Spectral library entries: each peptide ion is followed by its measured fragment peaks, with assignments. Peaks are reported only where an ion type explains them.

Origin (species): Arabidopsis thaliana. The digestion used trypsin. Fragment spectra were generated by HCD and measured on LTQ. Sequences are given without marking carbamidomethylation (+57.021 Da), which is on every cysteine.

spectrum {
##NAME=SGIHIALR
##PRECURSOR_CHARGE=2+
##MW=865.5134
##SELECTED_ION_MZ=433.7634
Ion m/z | rel_int | Ion
110.072 | 100 | immonium H
158.092 | 11 | y1-NH3
175.119 | 41 | y1
305.195 | 87 | y5++
359.240 | 41 | y3
361.738 | 7 | y6++
367.208 | 9 | a4
390.249 | 8 | y7++
395.203 | 19 | b4
472.324 | 61 | y4
579.325 | 10 | b6
609.383 | 46 | y5
}
Match probability: 0.99

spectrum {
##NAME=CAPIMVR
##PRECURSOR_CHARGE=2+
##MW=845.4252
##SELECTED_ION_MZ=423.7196
Ion m/z | rel_int | Ion
133.043 | 19 | a1
175.119 | 58 | y1
204.080 | 81 | a2
232.075 | 17 | b2
308.185 | 25 | y5++
405.227 | 23 | y3
518.311 | 16 | y4
615.364 | 100 | y5
}
Match probability: 0.90

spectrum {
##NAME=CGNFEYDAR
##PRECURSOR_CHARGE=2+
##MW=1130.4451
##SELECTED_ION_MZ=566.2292
Ion m/z | rel_int | Ion
102.055 | 9 | immonium E
120.081 | 75 | immonium F
133.043 | 43 | a1
136.075 | 28 | immonium Y
175.119 | 55 | y1
190.064 | 14 | a2
218.059 | 31 | b2
246.156 | 100 | y2
332.102 | 37 | b3
361.183 | 17 | y3
524.246 | 33 | y4
653.287 | 30 | y5
800.356 | 28 | y6
914.398 | 17 | y7
971.421 | 12 | y8
}
Match probability: 0.99

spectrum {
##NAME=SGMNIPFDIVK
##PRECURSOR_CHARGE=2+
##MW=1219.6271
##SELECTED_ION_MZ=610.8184
Ion m/z | rel_int | Ion
104.053 | 39 | immonium M
120.081 | 100 | immonium F
129.102 | 12 | y1-H2O
130.086 | 6 | y1-NH3
147.113 | 11 | y1
246.180 | 6 | y2
276.102 | 7 | b3
360.155 | 19 | int PFD
373.116 | 5 | b4-NH3
390.144 | 14 | b4
473.239 | 18 | int IPFD
475.232 | 5 | a5
503.226 | 8 | b5
572.306 | 8 | int PFDIV
718.412 | 55 | y6
945.531 | 8 | y8
}
Match probability: 0.98

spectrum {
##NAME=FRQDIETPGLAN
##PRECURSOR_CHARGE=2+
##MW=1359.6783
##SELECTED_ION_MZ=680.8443
Ion m/z | rel_int | Ion
102.055 | 18 | immonium E
120.081 | 42 | immonium F
133.060 | 100 | y1
155.081 | 51 | int PG
171.112 | 11 | int GL
186.087 | 13 | y2-H2O
187.071 | 63 | y2-NH3
204.097 | 86 | y2
215.138 | 44 | int IE-CO
243.133 | 35 | int IE
268.164 | 56 | int PGL
300.155 | 19 | y3-NH3
339.202 | 45 | int PGLA
445.717 | 23 | b7++
454.228 | 27 | y5-NH3
471.254 | 98 | y5
494.242 | 28 | b8++
513.751 | 13 | b9-H2O++
522.757 | 23 | b9++
547.261 | 30 | b4
579.300 | 11 | b10++
660.343 | 17 | b5
671.842 | 18 | prec-H2O++
789.386 | 52 | b6
862.440 | 25 | a7
872.423 | 44 | b7-H2O
890.432 | 98 | b7
987.476 | 29 | b8
1044.508 | 70 | b9
1129.596 | 33 | a10
1157.589 | 46 | b10
1228.626 | 15 | b11
}
Match probability: 0.99